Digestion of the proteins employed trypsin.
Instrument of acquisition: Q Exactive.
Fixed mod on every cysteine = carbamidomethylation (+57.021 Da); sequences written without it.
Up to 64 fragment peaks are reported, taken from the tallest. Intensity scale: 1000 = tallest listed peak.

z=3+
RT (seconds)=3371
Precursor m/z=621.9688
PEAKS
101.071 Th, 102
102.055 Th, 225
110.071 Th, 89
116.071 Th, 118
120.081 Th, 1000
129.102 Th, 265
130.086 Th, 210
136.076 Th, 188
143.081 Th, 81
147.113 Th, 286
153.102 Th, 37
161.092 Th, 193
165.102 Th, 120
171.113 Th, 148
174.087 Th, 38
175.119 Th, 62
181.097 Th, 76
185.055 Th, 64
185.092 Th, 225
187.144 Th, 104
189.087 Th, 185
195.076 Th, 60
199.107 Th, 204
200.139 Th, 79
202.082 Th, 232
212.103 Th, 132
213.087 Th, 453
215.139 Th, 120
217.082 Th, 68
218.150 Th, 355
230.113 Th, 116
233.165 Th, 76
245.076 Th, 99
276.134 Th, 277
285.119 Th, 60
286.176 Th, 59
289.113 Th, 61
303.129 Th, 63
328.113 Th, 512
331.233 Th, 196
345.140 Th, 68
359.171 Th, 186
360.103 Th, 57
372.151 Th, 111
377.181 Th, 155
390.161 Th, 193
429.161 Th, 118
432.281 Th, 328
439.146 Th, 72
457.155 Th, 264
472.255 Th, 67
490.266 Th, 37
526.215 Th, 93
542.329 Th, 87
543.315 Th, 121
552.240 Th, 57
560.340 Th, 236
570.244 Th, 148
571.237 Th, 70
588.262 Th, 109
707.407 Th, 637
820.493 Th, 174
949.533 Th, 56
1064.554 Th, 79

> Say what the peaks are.
y1: 147.113
y2: 218.150
y3: 331.233
y4: 432.281
y5: 560.340
y6: 707.407
y7: 820.493
y8: 949.533
y9: 1064.554
b2: 189.087
b3: 303.129
b4: 390.161
b6: 588.262
y1-H2O: 129.102
y1-NH3: 130.086
y2-H2O: 200.139
y5-H2O: 542.329
y5-NH3: 543.315
b3-H2O: 285.119
b4-H2O: 372.151
b6-NH3: 571.237
a2: 161.092
internal PT-CO: 171.113
internal SN-CO: 174.087
internal PT-H2O: 181.097
internal SP: 185.092
internal TL-CO: 187.144
internal PT: 199.107
internal SN: 202.082
internal QT-H2O: 212.103
internal PD: 213.087
internal TL: 215.139
internal DE-CO: 217.082
internal QT: 230.113
internal DE: 245.076
internal FQ: 276.134
internal TLA: 286.176
internal SNS: 289.113
internal PDD: 328.113
internal FQT-H2O: 359.171
internal DDE: 360.103
internal FQT: 377.181
internal TPDD: 429.161
internal PDDE: 457.155
internal LFQT: 490.266
internal PTPDD: 526.215
immonium Q: 101.071
immonium E: 102.055
immonium F: 120.081

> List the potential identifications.
TSNSPTPDDELFQTLAK
Reliability: near certain, 99%

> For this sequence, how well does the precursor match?
Taking 621.9705 as the calculated m/z, the error equals -2.8 ppm.

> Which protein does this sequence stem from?
Carboxypeptidase N catalytic chain (Cpn1, Q9JJN5), residues 240 to 256.

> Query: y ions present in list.
y1, y2, y3, y4, y5, y6, y7, y8 and y9.